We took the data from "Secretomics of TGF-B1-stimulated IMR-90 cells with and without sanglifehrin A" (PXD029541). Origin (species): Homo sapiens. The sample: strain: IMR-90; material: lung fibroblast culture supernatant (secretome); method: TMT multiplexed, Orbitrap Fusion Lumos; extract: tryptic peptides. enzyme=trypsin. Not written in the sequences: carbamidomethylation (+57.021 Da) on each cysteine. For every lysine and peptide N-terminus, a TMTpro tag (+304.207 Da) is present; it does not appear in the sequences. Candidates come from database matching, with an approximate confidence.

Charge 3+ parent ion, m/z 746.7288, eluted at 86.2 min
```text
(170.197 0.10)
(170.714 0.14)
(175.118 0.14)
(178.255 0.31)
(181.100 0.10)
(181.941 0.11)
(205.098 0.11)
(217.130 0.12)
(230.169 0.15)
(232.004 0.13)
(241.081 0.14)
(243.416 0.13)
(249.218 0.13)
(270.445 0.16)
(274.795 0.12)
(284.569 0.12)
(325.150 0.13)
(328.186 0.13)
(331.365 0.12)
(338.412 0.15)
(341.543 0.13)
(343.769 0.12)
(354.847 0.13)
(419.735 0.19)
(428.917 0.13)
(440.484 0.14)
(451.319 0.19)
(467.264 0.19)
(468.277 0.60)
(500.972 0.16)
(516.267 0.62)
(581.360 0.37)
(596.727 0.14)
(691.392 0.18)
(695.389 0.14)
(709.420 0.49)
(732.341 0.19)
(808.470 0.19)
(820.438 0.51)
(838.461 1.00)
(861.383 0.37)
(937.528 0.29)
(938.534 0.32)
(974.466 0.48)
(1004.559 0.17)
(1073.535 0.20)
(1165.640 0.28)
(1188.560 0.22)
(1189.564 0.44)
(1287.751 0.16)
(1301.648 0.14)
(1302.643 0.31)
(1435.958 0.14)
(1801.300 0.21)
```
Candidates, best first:
* YLQEVIDVLETDGHFR: high, 99%
PTMs: only the fixed ones
Molecular formula: C95[13C]7H157N23[15N]2O31
Precursor error: -0.3 ppm
Explained intensity: 48%
Backbone bonds with an ion: 12 of 15
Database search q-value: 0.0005
Protein's organism: Homo sapiens
Residues whose order the peaks leave open: T11-D12, G13-F15
Explained peaks:
```text
(170.197 0.10) [unknown]
(170.714 0.14) [unknown]
(175.118 0.14) [y1]
(178.255 0.31) [unknown]
(181.100 0.10) [unknown]
(181.941 0.11) [unknown]
(205.098 0.11) [unknown]
(217.130 0.12) [unknown]
(230.169 0.15) [unknown]
(232.004 0.13) [unknown]
(241.081 0.14) [unknown]
(243.416 0.13) [unknown]
(249.218 0.13) [unknown]
(270.445 0.16) [unknown]
(274.795 0.12) [unknown]
(284.569 0.12) [unknown]
(325.150 0.13) [unknown]
(328.186 0.13) [internal VID]
(331.365 0.12) [unknown]
(338.412 0.15) [unknown]
(341.543 0.13) [unknown]
(343.769 0.12) [unknown]
(354.847 0.13) [unknown]
(419.735 0.19) [unknown]
(428.917 0.13) [unknown]
(440.484 0.14) [unknown]
(451.319 0.19) [unknown]
(467.264 0.19) [unknown]
(468.277 0.60) [b1]
(500.972 0.16) [unknown]
(516.267 0.62) [y4]
(581.360 0.37) [b2]
(596.727 0.14) [unknown]
(691.392 0.18) [unknown]
(695.389 0.14) [unknown]
(709.420 0.49) [b3]
(732.341 0.19) [y6]
(808.470 0.19) [unknown]
(820.438 0.51) [unknown]
(838.461 1.00) [b4]
(861.383 0.37) [y7]
(937.528 0.29) [b5]
(938.534 0.32) [b5 13C]
(974.466 0.48) [y8]
(1004.559 0.17) [unknown]
(1073.535 0.20) [y9]
(1165.640 0.28) [b7]
(1188.560 0.22) [y10]
(1189.564 0.44) [unknown]
(1287.751 0.16) [unknown]
(1301.648 0.14) [y11]
(1302.643 0.31) [unknown]
(1435.958 0.14) [unknown]
(1801.300 0.21) [unknown]
```